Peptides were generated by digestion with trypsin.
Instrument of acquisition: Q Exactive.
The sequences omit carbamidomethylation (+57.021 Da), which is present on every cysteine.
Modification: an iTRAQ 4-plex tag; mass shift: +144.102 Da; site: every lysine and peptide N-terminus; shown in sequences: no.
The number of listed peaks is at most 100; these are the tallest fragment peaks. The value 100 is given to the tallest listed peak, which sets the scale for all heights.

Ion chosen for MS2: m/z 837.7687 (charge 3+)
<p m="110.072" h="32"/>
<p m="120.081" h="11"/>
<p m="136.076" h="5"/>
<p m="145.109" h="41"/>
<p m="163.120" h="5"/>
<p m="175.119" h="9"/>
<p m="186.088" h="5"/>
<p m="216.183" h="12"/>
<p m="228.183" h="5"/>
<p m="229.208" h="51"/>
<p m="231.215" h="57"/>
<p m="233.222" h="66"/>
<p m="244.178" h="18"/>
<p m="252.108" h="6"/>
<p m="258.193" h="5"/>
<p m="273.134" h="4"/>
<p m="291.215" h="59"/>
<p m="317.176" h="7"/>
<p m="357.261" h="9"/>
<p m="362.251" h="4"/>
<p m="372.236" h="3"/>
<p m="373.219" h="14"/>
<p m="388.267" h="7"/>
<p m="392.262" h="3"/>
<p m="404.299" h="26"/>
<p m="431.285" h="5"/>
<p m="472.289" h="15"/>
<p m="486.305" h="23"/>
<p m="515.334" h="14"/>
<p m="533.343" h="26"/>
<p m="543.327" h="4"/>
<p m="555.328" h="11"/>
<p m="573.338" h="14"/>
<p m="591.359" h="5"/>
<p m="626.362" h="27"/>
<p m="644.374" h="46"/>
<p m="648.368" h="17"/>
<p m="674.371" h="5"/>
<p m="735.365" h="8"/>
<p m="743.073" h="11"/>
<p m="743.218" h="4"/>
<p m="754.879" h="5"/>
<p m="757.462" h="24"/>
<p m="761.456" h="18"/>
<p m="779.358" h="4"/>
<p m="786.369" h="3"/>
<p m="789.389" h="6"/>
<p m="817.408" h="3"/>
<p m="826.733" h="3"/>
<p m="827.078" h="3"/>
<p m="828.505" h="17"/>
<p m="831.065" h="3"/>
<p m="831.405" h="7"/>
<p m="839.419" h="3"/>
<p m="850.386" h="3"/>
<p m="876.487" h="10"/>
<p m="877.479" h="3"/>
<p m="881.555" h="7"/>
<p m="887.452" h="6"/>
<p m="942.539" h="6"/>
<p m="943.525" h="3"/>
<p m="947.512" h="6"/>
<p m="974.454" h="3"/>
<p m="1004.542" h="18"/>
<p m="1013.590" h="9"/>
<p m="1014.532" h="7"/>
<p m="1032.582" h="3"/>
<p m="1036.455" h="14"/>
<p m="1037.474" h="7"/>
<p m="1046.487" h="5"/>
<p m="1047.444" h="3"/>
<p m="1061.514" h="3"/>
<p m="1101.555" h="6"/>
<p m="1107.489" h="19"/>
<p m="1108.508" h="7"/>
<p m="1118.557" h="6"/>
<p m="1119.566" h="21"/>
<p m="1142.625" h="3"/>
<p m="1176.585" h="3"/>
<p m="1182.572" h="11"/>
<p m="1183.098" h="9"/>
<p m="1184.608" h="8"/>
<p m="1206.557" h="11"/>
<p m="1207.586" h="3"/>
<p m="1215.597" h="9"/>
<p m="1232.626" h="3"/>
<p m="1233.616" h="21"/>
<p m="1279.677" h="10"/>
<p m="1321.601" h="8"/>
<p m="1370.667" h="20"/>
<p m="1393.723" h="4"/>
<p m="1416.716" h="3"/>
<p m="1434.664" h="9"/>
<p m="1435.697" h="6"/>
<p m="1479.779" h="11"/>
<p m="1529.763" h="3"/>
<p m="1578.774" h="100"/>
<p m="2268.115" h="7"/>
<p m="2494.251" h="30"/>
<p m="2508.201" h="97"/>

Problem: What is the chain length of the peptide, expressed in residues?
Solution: Peptide length = 21 residues.

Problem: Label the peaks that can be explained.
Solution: 291.22: y1 +K | 404.30: y2 +L | 533.34: y3 +E | 648.37: y4 +D | 761.46: y5 +I | 876.49: y6 +D | 947.51: y7 +A | 1004.54: y8 +G | 1232.63: y10 +NN | 2268.12: y20 | 244.18: b1 +V | 357.26: b2 +L | 486.31: b3 +E | 573.34: b4 +S | 644.37: b5 +A | 757.46: b6 +I | 828.51: b7 +A | 942.54: b8 +N | 1142.63: b10 +AE | 1279.68: b11 +H | 1393.72: b12 +N | 515.33: y3-H2O | 1101.56: y9-NH3 | 1215.60: y10-NH3 | 555.33: b4-H2O | 626.36: b5-H2O | 216.18: a1 | 110.07: immonium H | 145.11: intact tag

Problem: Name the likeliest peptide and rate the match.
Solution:
#1 VLESAIANAEHNNGADIDELK (prob. 99%)

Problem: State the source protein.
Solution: Large ribosomal subunit protein uL22 (rplV, Q5F5T2), residues 50 to 70.

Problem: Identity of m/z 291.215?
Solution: Identity of m/z 291.215: y1 - the last residue (K), charge 1+.

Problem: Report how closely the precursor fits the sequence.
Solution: Computed m/z 837.7692, giving -0.5 ppm error.

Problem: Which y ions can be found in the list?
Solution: y1, y2, y3, y4, y5, y6, y7, y8, y10 and y20.